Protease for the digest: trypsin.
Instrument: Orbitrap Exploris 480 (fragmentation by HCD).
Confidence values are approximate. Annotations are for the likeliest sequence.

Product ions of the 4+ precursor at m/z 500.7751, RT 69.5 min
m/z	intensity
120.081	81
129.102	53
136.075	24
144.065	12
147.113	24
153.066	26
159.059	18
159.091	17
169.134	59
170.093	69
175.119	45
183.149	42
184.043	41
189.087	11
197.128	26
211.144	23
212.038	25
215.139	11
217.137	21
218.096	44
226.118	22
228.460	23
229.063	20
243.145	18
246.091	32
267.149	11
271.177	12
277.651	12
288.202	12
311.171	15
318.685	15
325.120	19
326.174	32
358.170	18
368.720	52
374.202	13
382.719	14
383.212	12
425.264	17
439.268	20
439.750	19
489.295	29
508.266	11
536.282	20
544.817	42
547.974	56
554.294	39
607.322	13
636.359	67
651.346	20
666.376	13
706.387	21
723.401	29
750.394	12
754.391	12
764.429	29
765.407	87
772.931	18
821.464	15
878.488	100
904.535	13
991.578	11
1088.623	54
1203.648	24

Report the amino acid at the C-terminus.
Lysine [K].

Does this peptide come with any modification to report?
No, none.

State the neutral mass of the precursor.
1999.071 Da, i.e. (m/z − 1.00728) × 4.

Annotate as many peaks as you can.
y6 = 878.488 | y5 = 765.407 | Imm-F = 120.081 | y4 = 636.359 | int. PV-28 = 169.134 | y13^3+ = 547.974 | y8 = 1088.623 | y1-18 = 129.102 | a2 = 218.096 | int. IP-28 = 183.149 | y8^2+ = 544.817 | int. PVNKD = 554.294 | int. DPI = 326.174 | b2 = 246.091 | y11^2+ = 723.401 | y3 = 489.295 | y12-17^2+ = 764.429 | int. PV = 197.128 | y9 = 1203.648 | y1 = 147.113 | int. IP = 211.144 | int. PVNKDP = 651.346 | int. PVNK = 439.268 | b2-17 = 229.063 | y6^2+ = 439.750 | int. NK = 243.145 | y12^2+ = 772.931 | int. NKD = 358.170 | Imm-W = 159.091 | y13^2+ = 821.464 | int. PVN = 311.171 | y4^2+ = 318.685 | y10^2+ = 666.376 | y5-18^2+ = 374.202 | y5^2+ = 383.212 | y7 = 991.578

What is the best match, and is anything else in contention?
NMIPVNKDPILEFWRK
Confidence in the match: secure, 99%

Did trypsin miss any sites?
n = 2; after K7 and R15.

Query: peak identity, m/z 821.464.
m/z 821.464 is labelled y13^2+, which refers to the last 13 residues (PVNKDPILEFWRK), charge 2+.